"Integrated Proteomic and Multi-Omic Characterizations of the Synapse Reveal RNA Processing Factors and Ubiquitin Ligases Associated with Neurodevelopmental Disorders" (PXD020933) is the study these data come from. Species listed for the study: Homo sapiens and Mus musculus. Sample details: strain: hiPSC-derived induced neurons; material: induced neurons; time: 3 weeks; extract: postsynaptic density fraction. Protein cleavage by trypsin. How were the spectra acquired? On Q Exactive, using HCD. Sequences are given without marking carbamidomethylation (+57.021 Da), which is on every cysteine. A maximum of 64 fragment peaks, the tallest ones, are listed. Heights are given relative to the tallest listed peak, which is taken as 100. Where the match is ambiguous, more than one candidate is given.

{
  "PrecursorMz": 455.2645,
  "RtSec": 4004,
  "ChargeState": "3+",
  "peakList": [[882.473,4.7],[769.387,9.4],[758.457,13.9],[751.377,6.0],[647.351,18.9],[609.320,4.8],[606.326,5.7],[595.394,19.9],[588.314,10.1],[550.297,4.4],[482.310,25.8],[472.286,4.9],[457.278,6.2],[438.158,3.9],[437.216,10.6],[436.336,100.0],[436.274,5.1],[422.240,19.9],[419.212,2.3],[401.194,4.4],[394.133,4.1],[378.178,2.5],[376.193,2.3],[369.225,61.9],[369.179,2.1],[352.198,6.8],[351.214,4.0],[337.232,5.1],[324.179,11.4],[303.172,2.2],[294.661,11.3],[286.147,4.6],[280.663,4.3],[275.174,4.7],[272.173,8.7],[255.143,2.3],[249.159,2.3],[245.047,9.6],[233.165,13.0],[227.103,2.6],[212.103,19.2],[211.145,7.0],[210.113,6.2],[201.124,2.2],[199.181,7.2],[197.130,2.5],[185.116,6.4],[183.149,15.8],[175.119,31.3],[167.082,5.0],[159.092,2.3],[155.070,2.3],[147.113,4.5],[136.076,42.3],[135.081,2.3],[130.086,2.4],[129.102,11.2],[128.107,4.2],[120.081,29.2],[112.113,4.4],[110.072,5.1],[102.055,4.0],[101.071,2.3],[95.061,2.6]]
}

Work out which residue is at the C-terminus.
Arginine, symbol R.

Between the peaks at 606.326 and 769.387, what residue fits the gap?
It works out to 163.061, which fits tyrosine (Y) (residue mass 163.063).

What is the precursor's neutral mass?
Taking the proton mass 1.00728 off the m/z and then multiplying by 3 gives 1362.772 Da.

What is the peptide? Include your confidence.
PLPNPSYLLPPR
Confidence: 99%

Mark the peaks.
136.08: Y immonium
175.12: y1
183.15: a2
185.12: y3 2+
211.15: b2
212.10: internal PN
255.14: y2-NH3
272.17: y2
351.21: y3-H2O
352.20: y3-NH3
369.23: y3
422.24: b4
482.31: y4
588.31: b6-H2O
595.39: y5
606.33: b6
751.38: b7-H2O
758.46: y6
769.39: b7
882.47: b8